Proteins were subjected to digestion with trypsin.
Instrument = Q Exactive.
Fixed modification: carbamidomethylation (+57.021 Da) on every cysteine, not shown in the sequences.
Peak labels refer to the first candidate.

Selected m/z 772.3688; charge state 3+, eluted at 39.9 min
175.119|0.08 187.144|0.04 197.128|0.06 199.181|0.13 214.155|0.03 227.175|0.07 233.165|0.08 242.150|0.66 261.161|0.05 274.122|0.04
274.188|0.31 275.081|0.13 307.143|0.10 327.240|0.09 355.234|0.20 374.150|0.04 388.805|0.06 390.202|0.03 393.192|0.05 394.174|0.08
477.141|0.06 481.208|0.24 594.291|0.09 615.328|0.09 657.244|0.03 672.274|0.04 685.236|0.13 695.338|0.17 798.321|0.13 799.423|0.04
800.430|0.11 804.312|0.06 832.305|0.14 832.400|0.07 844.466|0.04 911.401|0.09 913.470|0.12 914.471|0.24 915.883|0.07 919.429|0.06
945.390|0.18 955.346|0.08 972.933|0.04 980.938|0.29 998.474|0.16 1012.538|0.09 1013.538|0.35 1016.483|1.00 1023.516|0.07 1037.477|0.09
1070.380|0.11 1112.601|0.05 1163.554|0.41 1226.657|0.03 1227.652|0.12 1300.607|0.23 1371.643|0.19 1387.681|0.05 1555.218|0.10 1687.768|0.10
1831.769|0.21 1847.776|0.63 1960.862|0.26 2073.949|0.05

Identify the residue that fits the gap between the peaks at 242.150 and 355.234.
The distance between the peaks is 113.084, which fits the residue mass of leucine or isoleucine (L/I), 113.084.

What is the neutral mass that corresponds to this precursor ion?
Take the m/z, subtract 1.00728, multiply what remains by 3, and you get 2314.085 Da.

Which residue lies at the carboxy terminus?
Lysine [K].

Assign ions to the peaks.
307.143 → y2
394.174 → y3
481.208 → y4
594.291 → y5
695.338 → y6
832.400 → y7
919.429 → y8
1016.483 → y9
1163.554 → y10
1300.607 → y11
1371.643 → y12
1847.776 → y16
1960.862 → y17
980.938 → y17++
2073.949 → y18
1037.477 → y18++
242.150 → b3
355.234 → b4
915.883 → y16-NH3++
214.155 → a3
327.240 → a4
199.181 → int II-CO
227.175 → int II
274.122 → int IC
275.081 → int CN
477.141 → int CNSD

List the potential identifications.
GAIIICNSDAHFPSHTISSCK
ID confidence: very high
Further peaks fit a co-eluting peptide: GVCNVVNGHLVSMR (2+, m/z 771.39): y1 175.119, y3 393.192, y7 799.423, y8 913.470, y9 1012.538